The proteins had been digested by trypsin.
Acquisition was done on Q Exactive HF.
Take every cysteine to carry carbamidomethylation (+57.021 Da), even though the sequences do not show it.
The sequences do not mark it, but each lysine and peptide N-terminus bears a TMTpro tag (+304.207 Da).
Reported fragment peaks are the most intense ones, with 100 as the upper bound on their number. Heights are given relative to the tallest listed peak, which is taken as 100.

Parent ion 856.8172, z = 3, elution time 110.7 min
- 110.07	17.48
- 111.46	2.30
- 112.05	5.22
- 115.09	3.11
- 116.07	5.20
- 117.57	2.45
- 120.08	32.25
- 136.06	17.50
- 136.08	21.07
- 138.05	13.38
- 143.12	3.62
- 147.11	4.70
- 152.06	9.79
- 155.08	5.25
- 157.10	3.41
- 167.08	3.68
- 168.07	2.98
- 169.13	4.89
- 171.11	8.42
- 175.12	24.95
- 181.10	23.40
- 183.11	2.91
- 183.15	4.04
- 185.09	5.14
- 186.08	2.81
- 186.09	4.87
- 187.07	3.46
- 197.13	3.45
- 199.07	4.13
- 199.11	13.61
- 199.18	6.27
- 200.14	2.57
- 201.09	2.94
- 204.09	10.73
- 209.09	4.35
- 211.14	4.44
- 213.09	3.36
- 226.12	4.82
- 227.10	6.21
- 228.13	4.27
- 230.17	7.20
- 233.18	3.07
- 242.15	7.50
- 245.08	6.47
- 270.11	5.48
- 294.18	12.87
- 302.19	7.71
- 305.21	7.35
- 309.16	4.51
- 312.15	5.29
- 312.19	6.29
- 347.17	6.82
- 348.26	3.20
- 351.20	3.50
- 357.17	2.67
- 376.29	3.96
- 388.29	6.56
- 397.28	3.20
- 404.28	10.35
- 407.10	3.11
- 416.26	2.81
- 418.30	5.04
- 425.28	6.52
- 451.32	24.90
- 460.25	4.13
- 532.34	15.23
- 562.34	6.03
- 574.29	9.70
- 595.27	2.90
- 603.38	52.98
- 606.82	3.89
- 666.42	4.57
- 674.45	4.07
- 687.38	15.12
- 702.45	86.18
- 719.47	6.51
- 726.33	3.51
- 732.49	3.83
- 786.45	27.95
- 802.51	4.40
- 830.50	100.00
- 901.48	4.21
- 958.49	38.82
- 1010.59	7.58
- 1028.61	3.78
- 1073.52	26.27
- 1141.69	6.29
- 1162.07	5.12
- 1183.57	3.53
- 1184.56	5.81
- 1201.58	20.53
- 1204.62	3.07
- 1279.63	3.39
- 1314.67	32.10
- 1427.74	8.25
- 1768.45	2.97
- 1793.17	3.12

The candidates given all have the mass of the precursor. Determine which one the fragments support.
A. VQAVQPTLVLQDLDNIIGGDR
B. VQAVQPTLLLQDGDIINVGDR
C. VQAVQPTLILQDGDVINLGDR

C. How many b and y ions does each candidate match? 10 for A, 16 for B and 19 for C.

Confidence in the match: 0.99
Peaks accounted for: 830.50: b5 | 702.45: b4 | 603.38: b3 | 958.49: y9 | 1314.67: y12 | 786.45: y7 | 1073.52: y10 | 175.12: y1 | 181.10: internal-PT-H2O | 1201.58: y11 | 532.34: b2 | 687.38: y6 | 199.11: internal-PT | 294.18: internal-PTL-H2O | 404.28: b1 | 574.29: y5 | 171.11: internal-AV | 1427.74: y13 | 1010.59: b7-H2O | 242.15: internal-LQ | 305.21: whole tag | 347.17: y3 | 425.28: internal-PTLI | 312.19: internal-PTL | 1141.69: b8 | 1184.56: y11-NH3 | 226.12: internal-QP | 666.42: internal-PTLILQ | 802.51: a5 | 228.13: internal-VQ | 901.48: y8 | 460.25: y4 | 674.45: a4 | 376.29: a1 | 1028.61: b7 | 143.12: internal-AV-CO | 1183.57: y11-H2O | 357.17: internal-LQD | 200.14: internal-VQ-CO